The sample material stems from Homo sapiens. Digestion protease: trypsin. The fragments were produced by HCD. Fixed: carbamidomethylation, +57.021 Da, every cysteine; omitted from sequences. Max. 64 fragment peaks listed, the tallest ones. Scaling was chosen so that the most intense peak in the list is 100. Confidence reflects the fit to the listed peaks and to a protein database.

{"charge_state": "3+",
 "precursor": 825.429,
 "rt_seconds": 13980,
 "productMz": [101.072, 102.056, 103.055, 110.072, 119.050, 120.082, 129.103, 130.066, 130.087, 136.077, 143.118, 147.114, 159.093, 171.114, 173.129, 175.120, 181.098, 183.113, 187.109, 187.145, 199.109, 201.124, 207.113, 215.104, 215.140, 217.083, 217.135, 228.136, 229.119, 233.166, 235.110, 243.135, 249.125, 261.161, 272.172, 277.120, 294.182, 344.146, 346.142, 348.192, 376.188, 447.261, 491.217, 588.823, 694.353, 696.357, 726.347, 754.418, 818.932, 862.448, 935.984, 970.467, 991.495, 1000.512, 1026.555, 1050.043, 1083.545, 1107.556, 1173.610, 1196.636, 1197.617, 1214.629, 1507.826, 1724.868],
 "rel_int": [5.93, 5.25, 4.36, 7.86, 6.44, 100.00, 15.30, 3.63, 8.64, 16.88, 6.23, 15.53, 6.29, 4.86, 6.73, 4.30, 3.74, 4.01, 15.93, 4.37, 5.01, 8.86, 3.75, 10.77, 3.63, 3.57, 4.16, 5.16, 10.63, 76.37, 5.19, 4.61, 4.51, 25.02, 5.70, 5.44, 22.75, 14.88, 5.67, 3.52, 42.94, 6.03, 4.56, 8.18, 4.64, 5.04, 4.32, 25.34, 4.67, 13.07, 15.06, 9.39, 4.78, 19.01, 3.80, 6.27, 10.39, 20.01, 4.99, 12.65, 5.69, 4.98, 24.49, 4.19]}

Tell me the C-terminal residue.
It is lysine (K).

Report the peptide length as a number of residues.
It contains 20 residues.

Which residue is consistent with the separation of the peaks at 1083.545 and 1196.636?
The gap is 113.091, which matches leucine or isoleucine (L/I), residue mass 113.084.

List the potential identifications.
FIDVEFSEPTIILFEREDFK 0.99

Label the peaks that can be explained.
120.082 imm(F) | 233.166 a2 | 376.188 b3 | 754.418 y12^2 | 261.161 b2 | 1507.826 y12 | 294.182 y2 | 1107.556 y18^2 | 1000.512 y16^2 | 187.109 int. DV-CO | 147.114 y1 | 129.103 y1-H2O | 935.984 y15^2 | 344.146 int. DVE | 862.448 y14^2 | 1196.636 y9 | 215.104 int. DV | 229.119 int. ID | 1083.545 y8 | 970.467 y7 | 201.124 int. ID-CO | 130.087 y1-NH3 | 1050.043 y17^2 | 277.120 int. EF | 102.056 imm(E) | 235.110 int. FS | 199.109 int. PT | 171.114 int. PT-CO | 991.495 y16-H2O^2 | 818.932 y13^2 | 694.353 y5 | 491.217 int. DVEF | 249.125 int. EF-CO | 187.145 int. TI-CO | 207.113 int. FS-CO | 181.098 int. PT-H2O | 215.140 int. TI | 217.083 int. SE | 348.192 a3

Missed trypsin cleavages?
1, on the C-terminal side of R16.

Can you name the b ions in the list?
b2 and b3.

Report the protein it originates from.
Beta/gamma crystallin domain-containing protein 1 (CRYBG1, Q9Y4K1), residues 1902 to 1921.

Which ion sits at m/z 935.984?
That's y15^2 at m/z 935.984, in other words the last 15 residues (FSEPTIILFEREDFK), charge 2+.